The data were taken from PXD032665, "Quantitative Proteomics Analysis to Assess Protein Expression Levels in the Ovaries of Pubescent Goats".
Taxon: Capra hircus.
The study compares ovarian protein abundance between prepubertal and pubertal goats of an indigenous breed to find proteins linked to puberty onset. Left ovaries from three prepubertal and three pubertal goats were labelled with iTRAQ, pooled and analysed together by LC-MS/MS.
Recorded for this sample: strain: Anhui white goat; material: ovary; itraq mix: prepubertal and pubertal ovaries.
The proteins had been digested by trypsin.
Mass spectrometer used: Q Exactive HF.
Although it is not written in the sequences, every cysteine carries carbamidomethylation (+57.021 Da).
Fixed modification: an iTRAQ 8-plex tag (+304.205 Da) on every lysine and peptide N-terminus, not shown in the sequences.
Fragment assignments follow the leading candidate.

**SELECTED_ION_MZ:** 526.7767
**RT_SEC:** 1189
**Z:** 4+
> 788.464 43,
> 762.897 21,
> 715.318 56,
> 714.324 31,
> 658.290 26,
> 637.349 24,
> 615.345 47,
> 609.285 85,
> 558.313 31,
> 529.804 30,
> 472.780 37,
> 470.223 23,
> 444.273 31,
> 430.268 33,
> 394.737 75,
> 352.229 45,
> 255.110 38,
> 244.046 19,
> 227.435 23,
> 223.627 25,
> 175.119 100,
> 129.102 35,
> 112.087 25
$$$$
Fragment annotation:
ion	m/z
imm. R-NH3	112.087
y1	175.119
y3++	223.627
b6++	394.737
b7++	444.273
b8++	472.780
b10++	529.804
b11++	558.313
y14++	609.285
b4-NH3	615.345
b13++	637.349
y6-NH3	658.290
y7-H2O	714.324
y7-NH3	715.318
b6	788.464
Call: RGGGVGVGGGGTGVGGGDRDR
Confidence: probable, 90%
Modified residues: only the fixed ones
Calculated mass: 2103.0836 Da
Precursor mass error: -2.8 ppm
Matched intensity: 74%
Bonds covered: 8 of 20
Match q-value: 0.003
Neutral mass: 2103.078 Da
Order not shown by the fragments: R1-G6, T12-G13, V14-D18, R19-D20